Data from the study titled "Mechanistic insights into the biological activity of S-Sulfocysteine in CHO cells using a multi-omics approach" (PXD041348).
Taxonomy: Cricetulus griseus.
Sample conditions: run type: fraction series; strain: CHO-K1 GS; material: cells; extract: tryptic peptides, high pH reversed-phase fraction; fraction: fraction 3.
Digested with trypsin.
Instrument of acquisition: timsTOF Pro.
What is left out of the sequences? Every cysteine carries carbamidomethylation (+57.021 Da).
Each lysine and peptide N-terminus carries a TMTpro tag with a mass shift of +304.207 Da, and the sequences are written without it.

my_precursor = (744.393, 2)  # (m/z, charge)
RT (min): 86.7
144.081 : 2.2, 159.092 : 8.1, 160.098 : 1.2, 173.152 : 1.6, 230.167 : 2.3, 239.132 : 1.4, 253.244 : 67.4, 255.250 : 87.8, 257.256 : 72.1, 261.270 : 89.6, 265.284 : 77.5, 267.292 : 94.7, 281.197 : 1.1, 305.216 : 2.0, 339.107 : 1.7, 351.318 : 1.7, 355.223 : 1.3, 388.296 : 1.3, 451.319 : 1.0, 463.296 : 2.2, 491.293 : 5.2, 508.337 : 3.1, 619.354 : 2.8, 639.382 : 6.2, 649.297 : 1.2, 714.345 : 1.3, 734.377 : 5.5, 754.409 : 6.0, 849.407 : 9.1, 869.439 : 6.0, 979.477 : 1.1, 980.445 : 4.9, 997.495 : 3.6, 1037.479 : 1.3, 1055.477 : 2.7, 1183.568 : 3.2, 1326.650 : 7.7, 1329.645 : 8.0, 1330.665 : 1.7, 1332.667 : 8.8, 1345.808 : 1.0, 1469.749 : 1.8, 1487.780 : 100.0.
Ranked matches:
* WQDDMGK, 90%
Mods: only the fixed ones
Share of listed intensity explained: 24%
Backbone bonds with an ion: 6 of 6
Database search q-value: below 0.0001
Source protein: Large ribosomal subunit protein uL3 (Rpl3, A0A8C2MUL9)
Protein positions: 138-144
Protein's organism: Cricetulus griseus
Order taken from the database: none
Peak identities:
imm(W)	159.092
whole tag	305.216
y1	451.319
a1	463.296
b1	491.293
y2	508.337
b2	619.354
y3	639.382
b3	734.377
y4	754.409
b4	849.407
y5	869.439
y6-H2O	979.477
b5	980.445
y6	997.495
b6	1037.479
p	1487.780